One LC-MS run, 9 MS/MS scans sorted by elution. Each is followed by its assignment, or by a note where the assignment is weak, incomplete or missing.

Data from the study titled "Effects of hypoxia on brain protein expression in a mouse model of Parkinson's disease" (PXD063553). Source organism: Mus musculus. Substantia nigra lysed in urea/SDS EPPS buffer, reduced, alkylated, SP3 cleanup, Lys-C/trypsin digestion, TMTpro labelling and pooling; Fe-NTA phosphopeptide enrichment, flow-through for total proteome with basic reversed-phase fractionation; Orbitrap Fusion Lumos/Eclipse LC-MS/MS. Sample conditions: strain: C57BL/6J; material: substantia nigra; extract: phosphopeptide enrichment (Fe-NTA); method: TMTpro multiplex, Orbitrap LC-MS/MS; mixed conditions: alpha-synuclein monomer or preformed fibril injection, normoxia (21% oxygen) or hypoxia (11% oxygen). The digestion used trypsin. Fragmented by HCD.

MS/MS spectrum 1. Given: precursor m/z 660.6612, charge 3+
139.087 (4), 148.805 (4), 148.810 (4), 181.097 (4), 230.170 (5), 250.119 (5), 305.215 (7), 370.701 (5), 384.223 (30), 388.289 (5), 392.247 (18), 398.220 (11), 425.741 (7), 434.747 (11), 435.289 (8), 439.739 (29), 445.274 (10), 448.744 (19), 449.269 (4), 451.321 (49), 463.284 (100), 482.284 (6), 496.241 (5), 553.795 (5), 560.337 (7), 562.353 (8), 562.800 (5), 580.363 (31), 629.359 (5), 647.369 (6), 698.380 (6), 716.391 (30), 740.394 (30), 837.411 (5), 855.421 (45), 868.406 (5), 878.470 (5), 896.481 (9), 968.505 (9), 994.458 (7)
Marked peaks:
  451.321 y1
  580.363 y2
  740.394 y3
  370.701 y3++
  855.421 y4
  968.505 y5
  392.247 b1
  463.284 b2
  560.337 b3
  647.369 b4
  562.353 y2-H2O
  837.411 y4-H2O
  445.274 b2-H2O
  629.359 b4-H2O
  716.391 b5-H3PO4
  994.458 b7-H2O
  435.289 a2
  305.215 tag ion
Likeliest peptide: [TMTpro]-SAPSS[Phospho]PTLDC[Carbamidomethyl]EK[TMTpro] (probable)
Mass error: +2.5 ppm

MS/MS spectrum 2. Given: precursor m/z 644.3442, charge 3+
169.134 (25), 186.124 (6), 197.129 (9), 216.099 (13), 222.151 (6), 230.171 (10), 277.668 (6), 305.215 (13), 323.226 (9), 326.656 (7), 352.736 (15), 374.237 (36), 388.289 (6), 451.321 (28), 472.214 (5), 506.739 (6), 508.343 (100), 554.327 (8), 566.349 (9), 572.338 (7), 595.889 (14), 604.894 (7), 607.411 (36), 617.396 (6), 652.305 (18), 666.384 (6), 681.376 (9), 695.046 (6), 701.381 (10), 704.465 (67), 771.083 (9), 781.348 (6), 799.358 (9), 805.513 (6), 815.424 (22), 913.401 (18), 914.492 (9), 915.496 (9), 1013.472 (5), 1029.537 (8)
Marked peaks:
  451.321 y1
  508.343 y2
  607.411 y3
  704.465 y4
  352.736 y4++
  805.513 y5
  472.214 b1
  799.358 b4
  913.401 b5
  572.338 b3-H3PO4
  652.305 b3-H2O
  701.381 b4-H3PO4
  781.348 b4-H2O
  815.424 b5-H3PO4
  914.492 b6-H3PO4
  169.134 internal PV-CO
  197.129 internal PV
  216.099 internal NT
  305.215 tag ion
  915.496 b6-H3PO4 iso1
Likeliest peptide: [TMTpro]-S[Phospho]PTENVNTPVGK[TMTpro] (secure)
Mass error: +2.6 ppm

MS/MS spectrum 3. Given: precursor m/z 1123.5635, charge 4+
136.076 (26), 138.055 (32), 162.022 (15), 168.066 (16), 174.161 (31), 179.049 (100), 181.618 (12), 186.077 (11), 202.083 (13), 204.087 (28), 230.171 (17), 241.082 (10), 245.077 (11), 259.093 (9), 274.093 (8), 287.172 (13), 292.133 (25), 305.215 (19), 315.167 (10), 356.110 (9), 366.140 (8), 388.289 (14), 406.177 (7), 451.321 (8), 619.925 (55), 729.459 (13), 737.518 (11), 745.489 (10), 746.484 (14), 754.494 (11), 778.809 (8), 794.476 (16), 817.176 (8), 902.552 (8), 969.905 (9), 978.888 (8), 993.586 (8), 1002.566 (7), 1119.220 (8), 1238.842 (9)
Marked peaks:
  179.049 y1
  292.133 y2
  406.177 y4
  737.518 b1
  778.809 b10+++
  1238.842 b3-H3PO4
  619.925 b3-H3PO4++
  754.494 b6-H3PO4++
  794.476 b6-H2O++
  202.083 internal SGG
  241.082 internal EE-H2O
  245.077 internal ED
  259.093 internal EE
  315.167 internal SGGL
  729.459 internal PQAK[TMTpro]
  136.076 Y immonium
  305.215 tag ion
Likeliest peptide: [TMTpro]-K[TMTpro]K[TMTpro]S[Phospho]PATPQAK[TMTpro]PDGAAGMAAEEEEDEYSGGLC[Carbamidomethyl] (probable)
Mass error: +2.7 ppm

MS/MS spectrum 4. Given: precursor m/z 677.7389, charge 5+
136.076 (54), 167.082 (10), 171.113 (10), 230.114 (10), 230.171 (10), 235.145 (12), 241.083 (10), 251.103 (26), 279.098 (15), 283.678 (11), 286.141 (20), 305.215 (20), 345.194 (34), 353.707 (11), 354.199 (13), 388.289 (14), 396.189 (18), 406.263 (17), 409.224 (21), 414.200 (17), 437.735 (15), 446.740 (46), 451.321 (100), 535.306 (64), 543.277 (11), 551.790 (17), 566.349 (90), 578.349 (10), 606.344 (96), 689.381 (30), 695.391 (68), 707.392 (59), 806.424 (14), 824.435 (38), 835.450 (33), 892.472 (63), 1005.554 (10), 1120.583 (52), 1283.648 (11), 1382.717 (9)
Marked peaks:
  451.321 y1
  566.349 y2
  283.678 y2++
  695.391 y3
  824.435 y4
  406.263 b1
  535.306 b2
  606.344 b3
  707.392 b4
  835.450 b5
  892.472 b6
  1005.554 b7
  1120.583 b8
  1283.648 b9
  1382.717 b10
  806.424 y4-H2O
  689.381 b4-H2O
  578.349 a3
  171.113 internal GL
  230.114 internal TQ
  251.103 internal DY-CO
  279.098 internal DY
  286.141 internal GLD
  414.200 internal QGLD
  136.076 Y immonium
  305.215 tag ion
Likeliest peptide: [TMTpro]-TEATQGLDYVPSAGTIS[Phospho]PTSSLEEDK[TMTpro] (uncertain); else [TMTpro]-TEATQGLDYVPS[Phospho]AGTISPTSSLEEDK[TMTpro] (outside chance); else [TMTpro]-TEATQGLDYVPSAGTISPTS[Phospho]SLEEDK[TMTpro] (outside chance); else [TMTpro]-TEATQGLDYVPSAGTISPTSS[Phospho]LEEDK[TMTpro] (outside chance)

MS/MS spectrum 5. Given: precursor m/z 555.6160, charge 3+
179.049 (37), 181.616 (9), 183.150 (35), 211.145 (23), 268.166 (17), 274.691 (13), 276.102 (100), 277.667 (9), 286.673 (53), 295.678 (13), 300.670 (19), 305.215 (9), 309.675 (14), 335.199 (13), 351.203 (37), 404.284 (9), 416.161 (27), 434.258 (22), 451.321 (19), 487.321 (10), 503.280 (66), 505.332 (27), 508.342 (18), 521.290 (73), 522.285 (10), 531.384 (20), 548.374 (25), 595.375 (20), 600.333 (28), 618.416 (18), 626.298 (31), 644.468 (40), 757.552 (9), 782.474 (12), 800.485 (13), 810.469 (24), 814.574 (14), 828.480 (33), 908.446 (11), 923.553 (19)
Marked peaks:
  179.049 y1
  276.102 y2
  434.258 b1
  521.290 b2
  828.480 b5
  416.161 y4-H3PO4
  626.298 y6-H3PO4
  503.280 b2-H2O
  600.333 b3-H2O
  810.469 b5-H2O
  923.553 b6-H2O
  800.485 a5
  183.150 internal PL-CO
  211.145 internal PL
  268.166 internal PLG
  305.215 tag ion
Likeliest peptide: [TMTpro]-ESPPLLPLGT[Phospho]PC[Carbamidomethyl] (favoured); else [TMTpro]-ES[Phospho]PPLLPLGTPC[Carbamidomethyl] (outside chance)

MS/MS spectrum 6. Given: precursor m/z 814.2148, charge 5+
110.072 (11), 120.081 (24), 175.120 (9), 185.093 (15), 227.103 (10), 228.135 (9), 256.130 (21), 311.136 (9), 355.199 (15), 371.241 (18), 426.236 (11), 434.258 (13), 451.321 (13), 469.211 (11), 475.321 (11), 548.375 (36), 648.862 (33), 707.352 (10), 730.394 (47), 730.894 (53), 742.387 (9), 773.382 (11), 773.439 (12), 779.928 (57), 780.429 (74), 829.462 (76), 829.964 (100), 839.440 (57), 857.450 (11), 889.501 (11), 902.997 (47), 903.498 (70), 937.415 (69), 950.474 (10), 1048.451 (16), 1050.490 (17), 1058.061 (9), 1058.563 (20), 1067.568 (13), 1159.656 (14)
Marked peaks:
  175.120 y1
  371.241 y3
  937.415 y8
  469.211 y8++
  434.258 b1
  773.439 b4
  1159.656 b8
  648.862 b9++
  730.394 b10++
  779.928 b11++
  829.462 b12++
  902.997 b13++
  742.387 y7-H3PO4
  839.440 y8-H3PO4
  1048.451 y9-NH3
  773.382 y14-H2O++
  1058.061 b17-H2O++
  185.093 internal PS
  228.135 internal VQ
  110.072 H immonium
  120.081 F immonium
  730.894 b10++ iso1
  780.429 b11++ iso1
  829.964 b12++ iso1
  903.498 b13++ iso1
  1058.563 b17-H2O++ iso1
Likeliest peptide: [TMTpro]-EPLELTTAHYVVFPSGSLEETVQAVQPSSQS[Phospho]PVR (uncertain); else [TMTpro]-EPLELTTAHYVVFPSGSLEETVQAVQPSS[Phospho]QSPVR (outside chance); else [TMTpro]-EPLELTTAHYVVFPSGSLEETVQAVQPS[Phospho]SQSPVR (outside chance)

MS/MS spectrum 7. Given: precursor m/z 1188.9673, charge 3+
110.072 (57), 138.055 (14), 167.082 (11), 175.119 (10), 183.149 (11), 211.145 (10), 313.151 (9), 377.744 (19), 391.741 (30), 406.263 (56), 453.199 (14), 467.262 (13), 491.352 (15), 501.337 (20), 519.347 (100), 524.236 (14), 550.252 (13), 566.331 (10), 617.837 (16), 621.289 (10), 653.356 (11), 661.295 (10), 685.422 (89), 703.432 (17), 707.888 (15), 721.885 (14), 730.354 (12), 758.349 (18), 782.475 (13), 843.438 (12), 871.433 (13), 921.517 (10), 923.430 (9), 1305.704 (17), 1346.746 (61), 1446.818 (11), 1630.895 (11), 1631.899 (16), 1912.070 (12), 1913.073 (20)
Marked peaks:
  175.119 y1
  921.517 y8
  1346.746 y12
  1630.895 y15
  1912.070 y18
  406.263 b1
  519.347 b2
  501.337 b2-H2O
  685.422 b4-H3PO4
  782.475 b5-H3PO4
  1305.704 b10-H3PO4
  721.885 b11-H3PO4++
  491.352 a2
  183.149 internal LP-CO
  211.145 internal LP
  313.151 internal PSQ
  453.199 internal PPEE
  467.262 internal PLAGQ
  524.236 internal PPEEA
  550.252 internal PPPEE
  566.331 internal PLAGQV
  621.289 internal PPPEEA
  661.295 internal PPEEAH
  110.072 H immonium
  1631.899 y15 iso1
  1913.073 y18 iso1
Likeliest peptide: [TMTpro]-TLPS[Phospho]PPPEEAHLPLAGQVPSQLYAASLLQR (probable)
Mass error: +2.4 ppm

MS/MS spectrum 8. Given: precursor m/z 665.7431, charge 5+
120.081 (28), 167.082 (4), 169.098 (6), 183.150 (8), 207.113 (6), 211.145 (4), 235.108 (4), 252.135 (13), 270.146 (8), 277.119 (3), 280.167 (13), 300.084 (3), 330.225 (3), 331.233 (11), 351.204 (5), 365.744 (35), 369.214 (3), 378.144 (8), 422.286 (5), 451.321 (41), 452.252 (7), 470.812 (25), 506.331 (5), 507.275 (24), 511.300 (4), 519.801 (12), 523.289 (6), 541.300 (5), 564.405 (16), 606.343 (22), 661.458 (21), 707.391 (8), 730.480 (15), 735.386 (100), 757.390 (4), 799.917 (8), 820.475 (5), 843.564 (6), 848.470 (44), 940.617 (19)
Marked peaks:
  451.321 y1
  564.405 y2
  661.458 y3
  331.233 y3++
  519.801 y6++
  507.275 b2
  606.343 b3
  735.386 b4
  848.470 b5
  730.480 y4-H3PO4
  365.744 y4-H3PO4++
  843.564 y5-H3PO4
  422.286 y5-H3PO4++
  940.617 y6-H3PO4
  470.812 y6-H3PO4++
  506.331 y7-H3PO4++
  707.391 a4
  820.475 a5
  169.098 internal PA
  183.150 internal IP-CO
  207.113 internal FS-CO
  211.145 internal IP
  235.108 internal FS
  252.135 internal PAT-H2O
  270.146 internal PAT
  277.119 internal FE
  369.214 internal PATV
  378.144 internal PLS[Phospho]
  541.300 internal PATVTA
  120.081 F immonium
Likeliest peptide: [TMTpro]-SDVEIPATVTAFSFEDDSAPLS[Phospho]PLK[TMTpro] (probable)
Mass error: +2.4 ppm

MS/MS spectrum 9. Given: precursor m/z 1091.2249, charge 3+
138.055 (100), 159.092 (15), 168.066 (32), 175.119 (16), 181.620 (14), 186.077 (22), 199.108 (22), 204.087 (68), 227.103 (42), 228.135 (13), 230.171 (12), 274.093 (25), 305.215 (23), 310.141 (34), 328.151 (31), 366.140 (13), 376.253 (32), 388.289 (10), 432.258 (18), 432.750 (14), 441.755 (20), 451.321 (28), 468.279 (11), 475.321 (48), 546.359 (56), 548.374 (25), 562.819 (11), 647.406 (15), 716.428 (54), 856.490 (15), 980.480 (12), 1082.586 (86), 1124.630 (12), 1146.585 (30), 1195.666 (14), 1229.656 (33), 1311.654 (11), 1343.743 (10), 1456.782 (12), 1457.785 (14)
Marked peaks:
  175.119 y1
  432.258 y4
  1146.585 y10
  376.253 b1
  475.321 b2
  546.359 b3
  647.406 b4
  1311.654 b10
  856.490 y8-CH4SO
  1082.586 y10-CH4SO
  1229.656 y11-CH4SO
  1456.782 y13-CH4SO
  716.428 b5-H3PO4
  980.480 b7-H2O
  310.141 internal PET-H2O
  328.151 internal PET
  305.215 tag ion
  1457.785 y13-CH4SO iso1
Likeliest peptide: [TMTpro]-AVATS[Phospho]PSLEAPETLNLFPEVM[Oxidation]LESGLR (probable)
Mass error: +3.3 ppm